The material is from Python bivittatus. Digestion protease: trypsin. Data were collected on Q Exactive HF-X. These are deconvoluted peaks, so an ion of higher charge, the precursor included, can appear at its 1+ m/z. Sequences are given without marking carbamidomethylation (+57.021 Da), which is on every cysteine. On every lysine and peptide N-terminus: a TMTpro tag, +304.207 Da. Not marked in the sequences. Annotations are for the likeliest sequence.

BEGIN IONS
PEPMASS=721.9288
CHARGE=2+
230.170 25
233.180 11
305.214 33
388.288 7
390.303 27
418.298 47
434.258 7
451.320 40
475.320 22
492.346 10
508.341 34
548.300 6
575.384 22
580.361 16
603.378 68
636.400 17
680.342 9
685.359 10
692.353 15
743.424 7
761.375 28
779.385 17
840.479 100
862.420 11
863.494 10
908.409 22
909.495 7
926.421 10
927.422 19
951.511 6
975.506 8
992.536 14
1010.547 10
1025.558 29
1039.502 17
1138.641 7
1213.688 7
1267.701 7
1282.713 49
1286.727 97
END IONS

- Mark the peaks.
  {"451.320": "y1+ +K", "580.361": "y2+ +E", "743.424": "y3+ +Y", "840.479": "y4+ +P", "1025.558": "y6+ +GQ", "418.298": "b1+ +I", "475.320": "b2+ +G", "603.378": "b3+ +Q", "863.494": "b5+ +PY", "992.536": "b6+ +E", "951.511": "y5-NH3+", "975.506": "b6-NH3+", "390.303": "a1+", "575.384": "a3+", "305.214": "cleaved tag"}

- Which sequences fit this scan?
  IGQPYEK
Probability: 99%

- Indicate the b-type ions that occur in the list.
  b1, b2, b3, b5 and b6.